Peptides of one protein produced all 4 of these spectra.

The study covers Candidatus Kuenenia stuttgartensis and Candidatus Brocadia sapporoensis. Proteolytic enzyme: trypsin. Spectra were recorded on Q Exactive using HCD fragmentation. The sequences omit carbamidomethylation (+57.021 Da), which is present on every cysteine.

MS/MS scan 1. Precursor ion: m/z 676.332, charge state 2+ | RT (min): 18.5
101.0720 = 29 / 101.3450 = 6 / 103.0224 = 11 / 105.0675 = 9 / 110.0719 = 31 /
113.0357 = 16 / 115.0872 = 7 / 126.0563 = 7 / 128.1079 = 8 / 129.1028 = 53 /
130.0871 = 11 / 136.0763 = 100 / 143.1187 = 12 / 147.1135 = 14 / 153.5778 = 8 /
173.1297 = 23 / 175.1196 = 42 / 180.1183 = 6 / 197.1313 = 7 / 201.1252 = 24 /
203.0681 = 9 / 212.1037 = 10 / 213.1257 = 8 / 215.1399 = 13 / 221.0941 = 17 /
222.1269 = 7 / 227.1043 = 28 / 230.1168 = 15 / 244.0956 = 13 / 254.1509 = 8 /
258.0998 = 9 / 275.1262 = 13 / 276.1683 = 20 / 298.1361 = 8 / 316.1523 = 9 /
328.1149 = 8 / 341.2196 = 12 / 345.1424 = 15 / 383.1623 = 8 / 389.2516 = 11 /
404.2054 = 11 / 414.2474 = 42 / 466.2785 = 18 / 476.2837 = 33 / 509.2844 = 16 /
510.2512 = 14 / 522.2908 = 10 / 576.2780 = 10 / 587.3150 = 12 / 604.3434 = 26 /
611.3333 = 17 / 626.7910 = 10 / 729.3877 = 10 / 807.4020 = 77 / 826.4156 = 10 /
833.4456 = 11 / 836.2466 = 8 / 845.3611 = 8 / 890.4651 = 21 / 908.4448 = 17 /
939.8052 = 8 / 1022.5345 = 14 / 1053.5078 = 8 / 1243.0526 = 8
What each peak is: 175.12 y1 +R, 466.28 y3 +KY, 807.40 y6 +PED, 404.21 y6^2+, 908.44 y7 +T, 576.28 y9^2+ +DQ, 626.79 y10^2+ +T, 201.13 b2 +VT, 316.15 b3 +D, 510.25 y8-NH3^2+, 298.14 b3-H2O, 173.13 a2, 345.14 internal TDQ, 101.07 Q immonium, 136.08 Y immonium
Candidate: VTDQTPEDKYR - secure

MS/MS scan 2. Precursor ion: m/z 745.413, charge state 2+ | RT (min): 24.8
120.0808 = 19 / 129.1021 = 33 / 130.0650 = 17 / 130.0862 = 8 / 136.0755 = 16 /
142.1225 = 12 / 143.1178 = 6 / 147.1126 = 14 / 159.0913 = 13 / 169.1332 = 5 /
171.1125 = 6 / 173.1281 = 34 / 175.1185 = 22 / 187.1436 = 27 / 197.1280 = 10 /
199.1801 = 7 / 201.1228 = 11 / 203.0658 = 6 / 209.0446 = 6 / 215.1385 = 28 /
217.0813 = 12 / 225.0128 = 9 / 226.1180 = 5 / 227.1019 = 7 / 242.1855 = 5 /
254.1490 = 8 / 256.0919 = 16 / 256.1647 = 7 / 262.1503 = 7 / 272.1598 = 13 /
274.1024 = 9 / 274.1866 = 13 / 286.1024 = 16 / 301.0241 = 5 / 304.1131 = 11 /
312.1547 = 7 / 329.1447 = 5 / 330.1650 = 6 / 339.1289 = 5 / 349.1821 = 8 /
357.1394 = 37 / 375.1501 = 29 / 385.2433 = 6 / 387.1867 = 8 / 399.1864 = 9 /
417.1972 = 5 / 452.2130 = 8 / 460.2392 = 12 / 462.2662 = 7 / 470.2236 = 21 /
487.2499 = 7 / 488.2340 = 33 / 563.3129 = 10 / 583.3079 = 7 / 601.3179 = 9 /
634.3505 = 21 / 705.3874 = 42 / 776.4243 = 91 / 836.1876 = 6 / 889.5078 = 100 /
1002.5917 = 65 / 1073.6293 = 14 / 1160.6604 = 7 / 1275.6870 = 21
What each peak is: 175.12 y1 +R, 262.15 y2 +S, 349.18 y3 +S, 462.27 y4 +L, 563.31 y5 +T, 634.35 y6 +A, 705.39 y7 +A, 776.42 y8 +A, 889.51 y9 +I, 1002.59 y10 +I, 1073.63 y11 +A, 1160.66 y12 +S, 1275.69 y13 +D, 215.14 b2 +IT, 330.17 b3 +D, 417.20 b4 +S, 488.23 b5 +A, 601.32 b6 +I, 197.13 b2-H2O, 312.15 b3-H2O, 399.19 b4-H2O, 470.22 b5-H2O, 583.31 b6-H2O, 187.14 a2, 460.24 a5, 173.13 internal LS-CO, 201.12 internal LS, 203.07 internal DS, 217.08 internal TD, 254.15 internal SAI-H2O, 256.09 internal DSA-H2O, 256.16 internal IAA, 272.16 internal SAI, 274.10 internal DSA, 286.10 internal TDS-H2O, 304.11 internal TDS, 375.15 internal TDSA, 385.24 internal SAII, 387.19 internal DSAI
Candidate: ITDSAIIAAATLSSR - secure

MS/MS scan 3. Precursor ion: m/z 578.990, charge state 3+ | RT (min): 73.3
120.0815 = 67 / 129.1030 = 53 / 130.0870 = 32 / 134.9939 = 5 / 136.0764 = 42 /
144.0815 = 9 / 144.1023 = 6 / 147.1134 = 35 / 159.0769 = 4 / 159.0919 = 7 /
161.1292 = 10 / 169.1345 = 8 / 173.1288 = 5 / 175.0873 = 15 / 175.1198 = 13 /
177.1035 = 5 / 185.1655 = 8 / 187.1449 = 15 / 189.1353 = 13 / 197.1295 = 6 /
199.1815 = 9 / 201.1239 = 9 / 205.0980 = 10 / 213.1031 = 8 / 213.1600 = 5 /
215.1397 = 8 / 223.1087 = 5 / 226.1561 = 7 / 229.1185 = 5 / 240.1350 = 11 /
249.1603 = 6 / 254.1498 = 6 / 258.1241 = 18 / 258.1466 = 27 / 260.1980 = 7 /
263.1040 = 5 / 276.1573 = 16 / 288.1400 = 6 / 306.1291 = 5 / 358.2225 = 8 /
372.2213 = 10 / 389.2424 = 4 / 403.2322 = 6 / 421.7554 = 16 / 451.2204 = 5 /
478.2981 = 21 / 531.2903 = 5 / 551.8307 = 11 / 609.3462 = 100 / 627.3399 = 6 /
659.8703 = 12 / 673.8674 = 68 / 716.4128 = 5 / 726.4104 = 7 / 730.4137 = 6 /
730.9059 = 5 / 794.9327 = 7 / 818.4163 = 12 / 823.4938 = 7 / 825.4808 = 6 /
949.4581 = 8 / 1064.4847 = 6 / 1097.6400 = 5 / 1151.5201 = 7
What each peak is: 147.11 y1 +K, 276.16 y2 +E, 389.24 y3 +I, 372.22 b6^2+, 421.76 b7^2+ +V, 478.30 b8^2+ +L, 551.83 b9^2+ +F, 609.35 b10^2+ +D, 673.87 b11^2+ +E, 730.41 b12^2+ +I, 794.93 b13^2+ +E, 129.10 y1-H2O, 130.09 y1-NH3, 258.15 y2-H2O, 627.34 b5-NH3, 726.41 b6-NH3, 825.48 b7-NH3, 185.17 internal VL-CO, 213.16 internal VL, 263.10 internal FD, 120.08 F immonium, 136.08 Y immonium
Candidate: RRPYAVVLFDEIEK - secure

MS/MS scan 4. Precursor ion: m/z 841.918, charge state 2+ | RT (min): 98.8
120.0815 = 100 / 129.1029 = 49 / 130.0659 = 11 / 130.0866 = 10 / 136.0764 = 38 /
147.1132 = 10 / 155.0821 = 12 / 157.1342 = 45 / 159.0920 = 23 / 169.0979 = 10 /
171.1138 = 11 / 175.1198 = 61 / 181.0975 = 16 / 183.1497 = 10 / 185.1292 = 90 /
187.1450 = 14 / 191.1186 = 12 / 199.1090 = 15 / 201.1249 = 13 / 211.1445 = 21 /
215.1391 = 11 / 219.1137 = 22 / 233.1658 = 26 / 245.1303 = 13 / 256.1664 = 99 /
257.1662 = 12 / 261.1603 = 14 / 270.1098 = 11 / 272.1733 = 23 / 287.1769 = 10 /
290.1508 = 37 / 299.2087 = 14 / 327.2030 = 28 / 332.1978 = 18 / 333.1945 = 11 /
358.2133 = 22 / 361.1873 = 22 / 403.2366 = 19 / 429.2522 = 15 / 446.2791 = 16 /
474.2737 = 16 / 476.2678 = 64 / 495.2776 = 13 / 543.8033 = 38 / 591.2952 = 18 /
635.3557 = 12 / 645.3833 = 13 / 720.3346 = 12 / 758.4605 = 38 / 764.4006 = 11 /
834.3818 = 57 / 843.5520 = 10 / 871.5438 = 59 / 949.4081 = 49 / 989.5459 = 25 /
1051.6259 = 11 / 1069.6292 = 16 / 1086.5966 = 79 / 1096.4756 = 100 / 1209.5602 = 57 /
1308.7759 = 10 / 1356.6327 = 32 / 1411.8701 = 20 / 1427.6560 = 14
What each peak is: 175.12 y1 +R, 476.27 y4 +AMV, 591.30 y5 +D, 720.33 y6 +E, 834.38 y7 +N, 949.41 y8 +D, 1096.48 y9 +F, 1209.56 y10 +L, 1356.63 y11 +F, 1427.66 y12 +A, 185.13 b2 +AL, 256.17 b3 +A, 327.20 b4 +A, 474.27 b5 +F, 157.13 a2, 299.21 a4, 446.28 a5, 191.12 internal AF-CO, 219.11 internal AF, 233.17 internal FL-CO, 261.16 internal FL, 290.15 internal AAF, 332.20 internal AFL, 403.24 internal LAAF, 120.08 F immonium
Candidate: ALAAFLFDNEDAMVR - secure

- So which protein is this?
  Chaperone protein ClpB (clpB, Q1PWY3, Kuenenia stuttgartiensis).

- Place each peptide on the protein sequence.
  VTDQTPEDKYR (152-162), ITDSAIIAAATLSSR (368-382), ALAAFLFDNEDAMVR (623-637), RRPYAVVLFDEIEK (674-687).

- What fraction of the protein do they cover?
  Out of 864 residues, 55; that is 6%.